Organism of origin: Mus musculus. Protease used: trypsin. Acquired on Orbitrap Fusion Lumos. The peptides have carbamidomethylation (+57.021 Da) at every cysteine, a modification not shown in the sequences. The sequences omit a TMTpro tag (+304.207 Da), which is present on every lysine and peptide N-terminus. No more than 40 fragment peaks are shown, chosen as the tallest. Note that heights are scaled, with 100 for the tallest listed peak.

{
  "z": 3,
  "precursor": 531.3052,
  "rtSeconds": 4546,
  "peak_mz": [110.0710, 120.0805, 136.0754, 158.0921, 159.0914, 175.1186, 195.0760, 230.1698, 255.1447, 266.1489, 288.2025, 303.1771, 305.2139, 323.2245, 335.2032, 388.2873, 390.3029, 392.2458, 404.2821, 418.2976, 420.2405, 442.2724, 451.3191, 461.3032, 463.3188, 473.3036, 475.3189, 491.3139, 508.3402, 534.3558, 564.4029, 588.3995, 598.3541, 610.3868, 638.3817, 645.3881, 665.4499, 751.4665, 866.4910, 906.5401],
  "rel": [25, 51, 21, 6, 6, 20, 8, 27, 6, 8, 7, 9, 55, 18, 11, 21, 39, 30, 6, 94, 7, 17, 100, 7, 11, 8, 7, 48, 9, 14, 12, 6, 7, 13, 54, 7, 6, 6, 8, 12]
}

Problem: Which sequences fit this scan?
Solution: SVFLDQM(ox)K
Confidence in the match: secure, 99%
Not ruled out: none close

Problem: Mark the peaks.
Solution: 120.0805: imm. F, 305.2139: intact tag, 392.2458: b1, 451.3191: y1, 463.3188: a2, 473.3036: b2-18, 491.3139: b2, 534.3558: y2-64, 598.3541: y2, 610.3868: a3, 638.3817: b3, 751.4665: b4, 866.4910: b5

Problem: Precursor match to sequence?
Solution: Error +0.1 ppm vs. calculated m/z 531.3052.

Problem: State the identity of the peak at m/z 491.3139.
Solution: The peak at m/z 491.3139 is b2: the first 2 residues (SV), charge 1+.

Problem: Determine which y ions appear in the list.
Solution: y1 and y2.

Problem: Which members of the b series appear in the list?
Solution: b1, b2, b3, b4 and b5.